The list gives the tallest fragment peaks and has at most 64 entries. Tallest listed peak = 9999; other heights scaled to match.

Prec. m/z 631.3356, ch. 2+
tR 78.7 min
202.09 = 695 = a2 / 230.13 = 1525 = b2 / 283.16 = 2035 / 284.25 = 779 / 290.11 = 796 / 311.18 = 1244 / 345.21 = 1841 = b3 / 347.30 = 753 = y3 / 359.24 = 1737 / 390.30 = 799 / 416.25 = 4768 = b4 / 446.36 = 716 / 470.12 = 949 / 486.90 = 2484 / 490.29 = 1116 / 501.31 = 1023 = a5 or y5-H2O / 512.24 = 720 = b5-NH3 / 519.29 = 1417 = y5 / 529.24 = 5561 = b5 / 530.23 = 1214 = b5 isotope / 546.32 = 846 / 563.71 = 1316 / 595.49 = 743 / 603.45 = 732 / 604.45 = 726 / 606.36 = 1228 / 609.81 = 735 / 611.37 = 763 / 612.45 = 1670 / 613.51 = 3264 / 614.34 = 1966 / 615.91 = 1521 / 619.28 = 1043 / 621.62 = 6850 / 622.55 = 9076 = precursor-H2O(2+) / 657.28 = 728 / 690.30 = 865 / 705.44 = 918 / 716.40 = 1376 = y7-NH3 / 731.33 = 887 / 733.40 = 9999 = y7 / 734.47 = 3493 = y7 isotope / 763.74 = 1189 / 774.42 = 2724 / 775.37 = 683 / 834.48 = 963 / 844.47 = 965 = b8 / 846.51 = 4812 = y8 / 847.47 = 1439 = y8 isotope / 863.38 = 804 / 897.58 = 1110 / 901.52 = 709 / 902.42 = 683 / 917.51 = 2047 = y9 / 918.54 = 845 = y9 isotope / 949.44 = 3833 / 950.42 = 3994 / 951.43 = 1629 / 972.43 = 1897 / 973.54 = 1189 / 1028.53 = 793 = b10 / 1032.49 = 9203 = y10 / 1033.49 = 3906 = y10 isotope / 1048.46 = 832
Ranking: {"[+57.0215]-TADAIVDTALSK": 0.65, "other": 0.35}
Precursor neutral mass: 1260.657 Da

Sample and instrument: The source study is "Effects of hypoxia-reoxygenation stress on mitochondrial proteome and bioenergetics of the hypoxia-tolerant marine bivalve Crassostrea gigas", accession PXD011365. Species of origin: Magallana gigas. Conditions of this sample: material: gill mitochondria; extract: phosphoprotein-enriched mitochondrial proteins. Digestion: trypsin. The spectra were recorded with CID fragmentation. The fragment scans are low resolution (about ±0.5 m/z).